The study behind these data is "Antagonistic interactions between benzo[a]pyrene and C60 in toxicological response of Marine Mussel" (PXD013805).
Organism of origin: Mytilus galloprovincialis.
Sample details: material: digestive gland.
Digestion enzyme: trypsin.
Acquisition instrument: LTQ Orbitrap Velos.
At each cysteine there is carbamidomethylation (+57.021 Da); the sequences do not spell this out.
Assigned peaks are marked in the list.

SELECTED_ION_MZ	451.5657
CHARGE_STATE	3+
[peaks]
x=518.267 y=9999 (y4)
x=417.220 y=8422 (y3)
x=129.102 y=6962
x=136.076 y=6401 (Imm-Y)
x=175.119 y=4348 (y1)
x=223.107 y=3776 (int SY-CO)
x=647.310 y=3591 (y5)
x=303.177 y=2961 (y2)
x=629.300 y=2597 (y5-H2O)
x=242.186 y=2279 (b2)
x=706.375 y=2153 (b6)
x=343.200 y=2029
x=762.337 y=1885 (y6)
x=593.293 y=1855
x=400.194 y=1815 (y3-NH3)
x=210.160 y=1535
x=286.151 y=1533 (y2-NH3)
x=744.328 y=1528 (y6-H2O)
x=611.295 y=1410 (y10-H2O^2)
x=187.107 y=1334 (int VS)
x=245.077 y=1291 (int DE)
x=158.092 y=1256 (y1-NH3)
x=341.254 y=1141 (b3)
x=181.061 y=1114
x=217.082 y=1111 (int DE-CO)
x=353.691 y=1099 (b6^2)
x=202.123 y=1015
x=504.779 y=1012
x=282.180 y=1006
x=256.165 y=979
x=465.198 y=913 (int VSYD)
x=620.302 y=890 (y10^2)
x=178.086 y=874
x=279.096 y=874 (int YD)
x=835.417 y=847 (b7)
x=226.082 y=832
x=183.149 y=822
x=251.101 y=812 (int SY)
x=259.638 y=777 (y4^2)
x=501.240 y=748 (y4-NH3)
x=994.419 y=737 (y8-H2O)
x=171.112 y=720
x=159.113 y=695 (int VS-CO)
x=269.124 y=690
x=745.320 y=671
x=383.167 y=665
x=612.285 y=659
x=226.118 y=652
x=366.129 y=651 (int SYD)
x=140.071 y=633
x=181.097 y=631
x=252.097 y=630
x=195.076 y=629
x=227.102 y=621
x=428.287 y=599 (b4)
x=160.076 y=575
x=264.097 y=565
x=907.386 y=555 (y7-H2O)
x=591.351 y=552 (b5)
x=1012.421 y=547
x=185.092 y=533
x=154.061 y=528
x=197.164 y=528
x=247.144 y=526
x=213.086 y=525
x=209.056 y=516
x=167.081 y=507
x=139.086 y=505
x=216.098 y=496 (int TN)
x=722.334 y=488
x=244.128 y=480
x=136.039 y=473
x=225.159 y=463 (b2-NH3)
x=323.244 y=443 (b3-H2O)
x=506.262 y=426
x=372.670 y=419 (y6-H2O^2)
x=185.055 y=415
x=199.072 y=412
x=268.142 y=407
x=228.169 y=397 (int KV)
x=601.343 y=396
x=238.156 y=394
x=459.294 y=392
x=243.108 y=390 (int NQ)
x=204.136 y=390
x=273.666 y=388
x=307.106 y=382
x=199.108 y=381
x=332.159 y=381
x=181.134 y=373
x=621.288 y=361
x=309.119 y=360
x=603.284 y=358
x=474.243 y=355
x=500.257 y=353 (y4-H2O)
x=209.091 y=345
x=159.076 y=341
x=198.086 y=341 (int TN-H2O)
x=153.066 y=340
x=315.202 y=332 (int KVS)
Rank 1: LKVSYDETNQR
Estimated confidence: 99%
Alternatives: none close
Mods: none
Error: +1.5 ppm
Matched intensity: 64%
Precursor neutral mass: 1351.675 Da